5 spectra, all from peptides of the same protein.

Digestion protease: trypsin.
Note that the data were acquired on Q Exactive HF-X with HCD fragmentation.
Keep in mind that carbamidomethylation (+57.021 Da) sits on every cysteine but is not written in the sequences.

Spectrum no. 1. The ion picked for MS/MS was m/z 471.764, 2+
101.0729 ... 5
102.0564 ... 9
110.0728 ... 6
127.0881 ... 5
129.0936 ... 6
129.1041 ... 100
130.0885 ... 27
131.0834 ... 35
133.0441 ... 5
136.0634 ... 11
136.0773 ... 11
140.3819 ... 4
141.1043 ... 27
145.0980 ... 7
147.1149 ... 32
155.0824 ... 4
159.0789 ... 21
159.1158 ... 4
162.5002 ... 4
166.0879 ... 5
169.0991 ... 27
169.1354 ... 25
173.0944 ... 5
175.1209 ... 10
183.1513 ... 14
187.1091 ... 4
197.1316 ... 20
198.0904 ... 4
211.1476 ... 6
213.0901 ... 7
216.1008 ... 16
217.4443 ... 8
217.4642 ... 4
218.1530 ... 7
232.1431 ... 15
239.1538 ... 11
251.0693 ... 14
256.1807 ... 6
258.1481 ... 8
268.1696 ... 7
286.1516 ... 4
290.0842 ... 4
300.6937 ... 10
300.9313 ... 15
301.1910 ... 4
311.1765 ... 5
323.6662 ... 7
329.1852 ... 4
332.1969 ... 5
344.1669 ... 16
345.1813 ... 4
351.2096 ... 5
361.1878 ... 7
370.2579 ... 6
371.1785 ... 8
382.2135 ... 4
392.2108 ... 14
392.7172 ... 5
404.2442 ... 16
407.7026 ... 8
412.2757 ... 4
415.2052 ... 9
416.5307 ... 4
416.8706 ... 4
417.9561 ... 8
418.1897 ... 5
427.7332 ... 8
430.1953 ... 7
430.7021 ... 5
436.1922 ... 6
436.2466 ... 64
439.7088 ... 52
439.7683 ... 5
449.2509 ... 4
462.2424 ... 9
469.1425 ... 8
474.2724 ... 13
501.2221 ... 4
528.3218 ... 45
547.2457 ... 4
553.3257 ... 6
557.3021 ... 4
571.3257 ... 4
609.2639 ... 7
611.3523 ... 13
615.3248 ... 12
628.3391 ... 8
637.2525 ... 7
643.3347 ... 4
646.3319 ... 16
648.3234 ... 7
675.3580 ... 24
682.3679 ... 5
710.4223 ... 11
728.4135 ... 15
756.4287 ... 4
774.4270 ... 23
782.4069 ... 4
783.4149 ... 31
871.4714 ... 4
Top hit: APVM[Oxidation]PVNAK
Match probability: 0.99
Runners-up: -
Fragment assignments:
* 147.1149 = y1
* 218.1530 = y2
* 332.1969 = y3
* 528.3218 = y5
* 675.3580 = y6
* 774.4270 = y7
* 871.4714 = y8
* 436.2466 = y8(2+)
* 169.0991 = b2
* 268.1696 = b3
* 415.2052 = b4
* 129.1041 = y1-H2O
* 130.0885 = y1-NH3
* 404.2442 = y8-CH4SO(2+)
* 427.7332 = y8-NH3(2+)
* 351.2096 = b4-CH4SO
* 141.1043 = a2
* 311.1765 = internal PVN
* 344.1669 = internal PVM[Oxidation]
* 382.2135 = internal PVNA

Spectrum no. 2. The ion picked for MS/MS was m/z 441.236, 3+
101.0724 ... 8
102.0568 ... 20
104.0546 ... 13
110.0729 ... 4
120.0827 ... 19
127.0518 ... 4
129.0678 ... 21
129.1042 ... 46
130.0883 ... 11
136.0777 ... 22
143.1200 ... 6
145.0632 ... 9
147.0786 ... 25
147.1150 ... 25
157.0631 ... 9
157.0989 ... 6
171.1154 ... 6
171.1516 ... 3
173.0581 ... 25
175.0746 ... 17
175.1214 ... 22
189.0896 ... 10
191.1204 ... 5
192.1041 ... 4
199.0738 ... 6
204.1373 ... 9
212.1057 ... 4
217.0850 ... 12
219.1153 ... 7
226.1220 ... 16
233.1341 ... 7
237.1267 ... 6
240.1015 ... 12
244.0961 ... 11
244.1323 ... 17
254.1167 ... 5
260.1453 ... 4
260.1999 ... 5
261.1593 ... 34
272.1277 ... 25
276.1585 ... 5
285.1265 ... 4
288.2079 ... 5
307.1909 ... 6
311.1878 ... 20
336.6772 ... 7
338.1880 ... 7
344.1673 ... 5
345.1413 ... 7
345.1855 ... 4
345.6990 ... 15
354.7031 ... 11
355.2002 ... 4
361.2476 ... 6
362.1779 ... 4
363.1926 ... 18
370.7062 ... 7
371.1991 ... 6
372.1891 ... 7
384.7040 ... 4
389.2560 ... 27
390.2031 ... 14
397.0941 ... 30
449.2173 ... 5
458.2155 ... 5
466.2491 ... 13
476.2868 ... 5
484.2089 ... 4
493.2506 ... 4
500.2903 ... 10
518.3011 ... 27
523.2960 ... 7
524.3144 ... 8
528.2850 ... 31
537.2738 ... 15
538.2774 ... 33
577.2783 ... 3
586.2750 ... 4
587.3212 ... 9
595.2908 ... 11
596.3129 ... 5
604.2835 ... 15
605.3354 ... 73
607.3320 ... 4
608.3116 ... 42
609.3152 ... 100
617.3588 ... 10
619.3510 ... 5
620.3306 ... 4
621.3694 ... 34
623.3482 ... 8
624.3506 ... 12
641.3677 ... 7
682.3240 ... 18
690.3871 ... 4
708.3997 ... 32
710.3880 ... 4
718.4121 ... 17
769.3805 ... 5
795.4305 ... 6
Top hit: MKSEQISETIR
Match probability: 0.99
Runners-up: -
Fragment assignments:
* 175.1214 = y1
* 288.2079 = y2
* 389.2560 = y3
* 518.3011 = y4
* 605.3354 = y5
* 718.4121 = y6
* 260.1453 = b2
* 604.2835 = b5
* 500.2903 = y4-H2O
* 587.3212 = y5-H2O
* 458.2155 = b4-H2O
* 586.2750 = b5-H2O
* 101.0724 = imm Q
* 102.0568 = imm E
* 104.0546 = imm M
Likely also present: DGVAFEGGK/2 at m/z 440.22, with y1 147.1150, b2 173.0581, y2 204.1373, y3 261.1593, b3 272.1277, y4 390.2031, y5 537.2738, y6 608.3116

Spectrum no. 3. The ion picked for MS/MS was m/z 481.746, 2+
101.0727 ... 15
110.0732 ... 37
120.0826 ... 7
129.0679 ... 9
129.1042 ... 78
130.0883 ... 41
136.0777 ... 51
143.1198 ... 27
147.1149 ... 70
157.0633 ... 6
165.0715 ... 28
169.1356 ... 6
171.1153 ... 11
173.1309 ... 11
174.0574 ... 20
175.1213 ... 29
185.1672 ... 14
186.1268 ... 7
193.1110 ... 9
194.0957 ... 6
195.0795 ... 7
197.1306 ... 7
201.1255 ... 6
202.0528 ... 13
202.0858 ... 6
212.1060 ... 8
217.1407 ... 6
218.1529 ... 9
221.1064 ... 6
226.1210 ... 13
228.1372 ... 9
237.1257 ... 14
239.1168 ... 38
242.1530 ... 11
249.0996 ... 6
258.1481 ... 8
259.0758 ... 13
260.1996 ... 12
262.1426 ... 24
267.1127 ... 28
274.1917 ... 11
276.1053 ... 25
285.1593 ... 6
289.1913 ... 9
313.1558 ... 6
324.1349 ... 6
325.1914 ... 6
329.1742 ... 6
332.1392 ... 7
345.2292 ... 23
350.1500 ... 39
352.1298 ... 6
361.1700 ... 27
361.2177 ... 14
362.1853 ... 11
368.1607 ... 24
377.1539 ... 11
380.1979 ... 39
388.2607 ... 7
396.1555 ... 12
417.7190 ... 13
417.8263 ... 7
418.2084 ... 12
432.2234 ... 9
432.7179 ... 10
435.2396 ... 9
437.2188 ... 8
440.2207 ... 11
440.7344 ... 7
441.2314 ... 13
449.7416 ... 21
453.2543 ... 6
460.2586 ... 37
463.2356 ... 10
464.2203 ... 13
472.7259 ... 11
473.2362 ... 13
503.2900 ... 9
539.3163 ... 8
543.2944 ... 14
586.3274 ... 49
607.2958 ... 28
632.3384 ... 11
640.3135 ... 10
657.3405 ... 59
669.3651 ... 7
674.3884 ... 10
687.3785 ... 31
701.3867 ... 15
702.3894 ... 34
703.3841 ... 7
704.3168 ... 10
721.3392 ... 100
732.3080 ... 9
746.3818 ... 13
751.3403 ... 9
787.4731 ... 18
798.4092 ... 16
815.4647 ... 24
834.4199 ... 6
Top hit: AGINM[Oxidation]DAVR
Match probability: 0.99
Runners-up: -
Fragment assignments:
* 175.1213 = y1
* 274.1917 = y2
* 345.2292 = y3
* 460.2586 = y4
* 607.2958 = y5
* 721.3392 = y6
* 361.1700 = y6(2+)
* 834.4199 = y7
* 417.7190 = y7(2+)
* 129.0679 = b2
* 242.1530 = b3
* 543.2944 = y5-CH4SO
* 657.3405 = y6-CH4SO
* 704.3168 = y6-NH3
* 329.1742 = y6-CH4SO(2+)
* 437.2188 = y8-H2O(2+)
* 101.0727 = a2
* 473.2362 = prec-NH3(2+)

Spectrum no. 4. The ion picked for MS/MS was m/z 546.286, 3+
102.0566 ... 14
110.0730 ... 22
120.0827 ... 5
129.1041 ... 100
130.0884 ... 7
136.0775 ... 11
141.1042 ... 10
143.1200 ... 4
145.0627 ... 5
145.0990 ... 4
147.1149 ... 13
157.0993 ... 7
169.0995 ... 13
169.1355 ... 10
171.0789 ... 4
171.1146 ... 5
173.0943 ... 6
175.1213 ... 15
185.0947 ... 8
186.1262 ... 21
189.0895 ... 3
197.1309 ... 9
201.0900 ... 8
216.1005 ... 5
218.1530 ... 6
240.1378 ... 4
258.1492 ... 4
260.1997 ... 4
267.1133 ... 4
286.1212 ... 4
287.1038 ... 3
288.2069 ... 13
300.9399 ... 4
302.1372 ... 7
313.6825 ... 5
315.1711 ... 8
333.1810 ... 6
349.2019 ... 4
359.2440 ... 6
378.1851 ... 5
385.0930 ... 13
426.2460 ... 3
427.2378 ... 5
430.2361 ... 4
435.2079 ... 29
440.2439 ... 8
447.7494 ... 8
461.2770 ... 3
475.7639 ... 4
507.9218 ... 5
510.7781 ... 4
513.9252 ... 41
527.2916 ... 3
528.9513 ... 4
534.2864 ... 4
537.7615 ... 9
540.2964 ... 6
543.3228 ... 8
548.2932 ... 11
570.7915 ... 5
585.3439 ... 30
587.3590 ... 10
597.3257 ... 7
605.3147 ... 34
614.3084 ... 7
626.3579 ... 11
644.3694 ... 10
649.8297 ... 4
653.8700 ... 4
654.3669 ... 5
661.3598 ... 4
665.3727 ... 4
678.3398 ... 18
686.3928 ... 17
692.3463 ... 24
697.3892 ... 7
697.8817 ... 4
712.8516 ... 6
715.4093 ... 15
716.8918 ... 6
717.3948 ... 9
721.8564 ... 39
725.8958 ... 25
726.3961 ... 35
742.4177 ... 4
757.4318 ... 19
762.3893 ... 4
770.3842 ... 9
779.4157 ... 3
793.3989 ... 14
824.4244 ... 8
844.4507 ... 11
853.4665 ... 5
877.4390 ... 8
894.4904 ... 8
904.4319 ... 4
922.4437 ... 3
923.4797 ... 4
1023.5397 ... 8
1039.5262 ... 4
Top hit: KTAELTAETSGLGCAK
Match probability: 0.99
Runners-up: -
Fragment assignments:
* 147.1149 = y1
* 218.1530 = y2
* 378.1851 = y3
* 435.2079 = y4
* 548.2932 = y5
* 605.3147 = y6
* 692.3463 = y7
* 793.3989 = y8
* 922.4437 = y9
* 430.2361 = b4
* 543.3228 = b5
* 644.3694 = b6
* 715.4093 = b7
* 844.4507 = b8
* 129.1041 = y1-H2O
* 130.0884 = y1-NH3
* 904.4319 = y9-H2O
* 626.3579 = b6-H2O
* 313.6825 = b6-H2O(2+)
* 349.2019 = b7-H2O(2+)
* 240.1378 = internal SGL-H2O
* 258.1492 = internal SGL
* 302.1372 = internal TAE
* 315.1711 = internal SGLG
* 102.0566 = imm E
Likely also present: GKGSLGIEHATPEAIR/3 at m/z 545.97, with y1 175.1213, b2 186.1262, y2 288.2069, y3 359.2440, y5 585.3439, y6 686.3928, b8 742.4177, y7 757.4318, y8 894.4904, y9 1023.5397

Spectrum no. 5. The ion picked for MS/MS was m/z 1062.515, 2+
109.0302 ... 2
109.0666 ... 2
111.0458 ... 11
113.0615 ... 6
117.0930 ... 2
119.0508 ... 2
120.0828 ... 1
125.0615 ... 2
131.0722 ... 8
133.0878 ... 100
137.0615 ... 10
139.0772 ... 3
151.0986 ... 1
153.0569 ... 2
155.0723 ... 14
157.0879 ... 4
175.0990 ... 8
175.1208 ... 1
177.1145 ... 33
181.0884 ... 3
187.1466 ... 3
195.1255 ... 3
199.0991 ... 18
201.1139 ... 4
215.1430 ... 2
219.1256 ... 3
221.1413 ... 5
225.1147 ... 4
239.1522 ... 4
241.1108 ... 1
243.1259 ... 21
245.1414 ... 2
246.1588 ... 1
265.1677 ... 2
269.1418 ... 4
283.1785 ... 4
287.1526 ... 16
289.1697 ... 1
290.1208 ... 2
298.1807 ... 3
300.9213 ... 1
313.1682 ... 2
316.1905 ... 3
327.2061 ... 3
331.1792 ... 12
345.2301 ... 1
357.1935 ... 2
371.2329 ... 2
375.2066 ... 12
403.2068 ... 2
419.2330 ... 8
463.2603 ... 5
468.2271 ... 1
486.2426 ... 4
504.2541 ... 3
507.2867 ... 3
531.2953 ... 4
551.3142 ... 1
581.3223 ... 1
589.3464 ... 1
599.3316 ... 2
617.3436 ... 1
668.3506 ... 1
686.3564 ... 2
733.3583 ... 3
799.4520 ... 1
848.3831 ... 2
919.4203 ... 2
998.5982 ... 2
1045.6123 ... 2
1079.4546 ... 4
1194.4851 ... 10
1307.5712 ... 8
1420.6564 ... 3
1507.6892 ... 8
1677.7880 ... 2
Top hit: TITMGISLLDCADSDGEVAR
Match probability: 0.99
Runners-up: -
Fragment assignments:
* 175.1208 = y1
* 246.1588 = y2
* 345.2301 = y3
* 531.2953 = y5
* 733.3583 = y7
* 848.3831 = y8
* 919.4203 = y9
* 1079.4546 = y10
* 1194.4851 = y11
* 1307.5712 = y12
* 1420.6564 = y13
* 1507.6892 = y14
* 1677.7880 = y16
* 215.1430 = b2
* 316.1905 = b3
* 504.2541 = b5
* 617.3436 = b6
* 298.1807 = b3-H2O
* 486.2426 = b5-H2O
* 599.3316 = b6-H2O
* 686.3564 = b7-H2O
* 799.4520 = b8-H2O
* 187.1466 = a2
* 589.3464 = a6

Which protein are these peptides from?
UPF0210 protein RAK27_07590 (RAK27_07590, A0AAW9K5K6, Carnobacterium maltaromaticum).

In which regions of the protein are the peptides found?
MKSEQISETIR (1-11), TITMGISLLDCADSDGEVAR (22-41), AGINMDAVR (154-162), KTAELTAETSGLGCAK (170-185), APVMPVNAK (422-430).

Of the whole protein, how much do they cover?
The coverage comes to 65 of 451 residues, or 14%.